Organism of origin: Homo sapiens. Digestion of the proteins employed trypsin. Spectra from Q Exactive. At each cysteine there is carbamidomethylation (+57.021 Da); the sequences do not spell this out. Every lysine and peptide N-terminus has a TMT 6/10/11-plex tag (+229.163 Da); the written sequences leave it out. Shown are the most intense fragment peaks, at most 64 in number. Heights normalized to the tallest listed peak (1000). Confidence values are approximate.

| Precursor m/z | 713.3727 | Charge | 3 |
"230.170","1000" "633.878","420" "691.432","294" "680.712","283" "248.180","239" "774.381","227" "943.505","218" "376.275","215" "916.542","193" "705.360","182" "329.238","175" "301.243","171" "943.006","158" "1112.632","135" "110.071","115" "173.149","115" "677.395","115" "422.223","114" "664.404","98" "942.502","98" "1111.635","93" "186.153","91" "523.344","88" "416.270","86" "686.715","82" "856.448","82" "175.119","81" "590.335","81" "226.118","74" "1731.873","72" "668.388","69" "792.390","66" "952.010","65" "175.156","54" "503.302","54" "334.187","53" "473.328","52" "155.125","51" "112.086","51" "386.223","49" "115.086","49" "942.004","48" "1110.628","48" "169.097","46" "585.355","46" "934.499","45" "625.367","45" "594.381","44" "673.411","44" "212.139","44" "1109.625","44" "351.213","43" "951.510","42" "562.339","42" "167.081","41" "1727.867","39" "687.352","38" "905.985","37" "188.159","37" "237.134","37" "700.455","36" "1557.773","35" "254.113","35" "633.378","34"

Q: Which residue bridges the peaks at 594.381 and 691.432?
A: The two peaks differ by 97.051; this matches proline (P), residue mass 97.053.

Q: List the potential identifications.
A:
#1 VSSSDS[Phospho]PPRPQPAFK (99%)

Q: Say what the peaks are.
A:
112.086,immonium R-NH3
169.097,internal PA
226.118,internal PQ
230.170,tag ion
301.243,a(1)
329.238,b(1)
351.213,internal PPR
376.275,y(1)
416.270,b(2)
503.302,b(3)
523.344,y(2)
562.339,a(4)
585.355,y(8)^2+
590.335,b(4)
594.381,y(3)
625.367,y(9)-NH3^2+
633.878,y(9)^2+
668.388,y(10)-H3PO4^2+
680.712,prec-H3PO4^3+
687.352,b(5)-H2O
691.432,y(4)
705.360,b(5)
774.381,b(6)-H3PO4
856.448,y(14)-H3PO4^2+
916.542,y(6)